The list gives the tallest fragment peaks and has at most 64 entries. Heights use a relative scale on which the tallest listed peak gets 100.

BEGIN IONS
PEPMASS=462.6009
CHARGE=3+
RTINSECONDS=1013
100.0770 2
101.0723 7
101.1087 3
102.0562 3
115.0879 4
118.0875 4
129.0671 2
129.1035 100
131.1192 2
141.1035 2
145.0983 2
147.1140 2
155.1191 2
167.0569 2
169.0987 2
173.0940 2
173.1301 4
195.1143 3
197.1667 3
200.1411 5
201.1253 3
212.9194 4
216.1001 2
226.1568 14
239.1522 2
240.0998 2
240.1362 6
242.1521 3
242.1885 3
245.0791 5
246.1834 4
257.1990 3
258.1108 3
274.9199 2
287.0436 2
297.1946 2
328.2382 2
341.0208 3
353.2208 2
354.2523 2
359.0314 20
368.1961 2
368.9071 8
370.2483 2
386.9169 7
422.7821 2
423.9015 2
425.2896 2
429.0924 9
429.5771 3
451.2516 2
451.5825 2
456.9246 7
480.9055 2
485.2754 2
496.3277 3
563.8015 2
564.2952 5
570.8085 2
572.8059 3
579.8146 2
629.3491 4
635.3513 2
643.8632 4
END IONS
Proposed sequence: KLQEQEKQQKV, probable, 90%
Modifications: none | Precursor mass error: +9.7 ppm | Intensity explained: 17% | Bond coverage: 5 of 10 | From protein: Sperm-associated antigen 7 (SPAG7, O75391) | Position in protein: 36-46 | Neutral mass: 1384.781 Da
Fragment ions: 100.0770 (y1-H2O+), 101.0723 (Imm-Q), 101.1087 (a1+), 102.0562 (Imm-E), 118.0875 (y1+), 242.1885 (b2+), 246.1834 (y2+), 353.2208 (b3-NH3+), 370.2483 (b3+), 456.9246 (prec-NH3+++), 485.2754 (y4-NH3+), 563.8015 (y9-H2O++), 564.2952 (y9-NH3++), 570.8085 (b9++), 572.8059 (y9++), 629.3491 (y10++)

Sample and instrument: The sample originates from Homo sapiens. Sample conditions: strain: HAP1; material: cultured cells; extract: HLA class I immunopeptides (W6/32 immunoprecipitation). The samples were not digested with a protease. Instrument: Q Exactive HF (fragmentation by HCD).